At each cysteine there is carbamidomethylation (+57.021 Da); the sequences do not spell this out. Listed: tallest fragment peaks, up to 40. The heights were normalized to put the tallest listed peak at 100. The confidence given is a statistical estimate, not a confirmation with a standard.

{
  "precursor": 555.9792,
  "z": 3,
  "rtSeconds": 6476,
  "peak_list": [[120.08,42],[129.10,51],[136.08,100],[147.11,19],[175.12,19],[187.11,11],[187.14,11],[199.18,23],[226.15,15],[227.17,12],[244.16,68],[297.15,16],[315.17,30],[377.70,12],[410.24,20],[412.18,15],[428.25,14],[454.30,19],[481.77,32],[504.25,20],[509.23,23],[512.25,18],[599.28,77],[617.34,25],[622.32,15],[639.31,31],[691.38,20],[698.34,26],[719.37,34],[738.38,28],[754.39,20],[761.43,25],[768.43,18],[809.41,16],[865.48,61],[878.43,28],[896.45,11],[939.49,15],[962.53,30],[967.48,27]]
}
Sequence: LINSLYPPGQEPIPK (prob. 0.99)
Modifications: none
Theoretical neutral mass: 1664.9138 Da
Explained intensity: 53%
Bonds covered: 8 of 14
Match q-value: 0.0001
Measured neutral mass: 1664.916 Da
Assigned peaks: 129.10 -> y1-H2O+ | 136.08 -> imm Y | 147.11 -> y1+ | 199.18 -> a2+ | 226.15 -> y2-H2O+ | 227.17 -> b2+ | 244.16 -> y2+ | 297.15 -> internal-INS-H2O | 315.17 -> internal-INS | 410.24 -> b4-H2O+ | 412.18 -> internal-PGQE | 428.25 -> b4+ | 454.30 -> y4+ | 481.77 -> y9++ | 509.23 -> internal-PPGQE | 622.32 -> internal-PGQEPI | 768.43 -> y7+ | 865.48 -> y8+ | 962.53 -> y9+

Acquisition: The study covers Macaca mulatta and Rattus norvegicus. The sample was digested using trypsin. What were the spectra measured on? Q Exactive.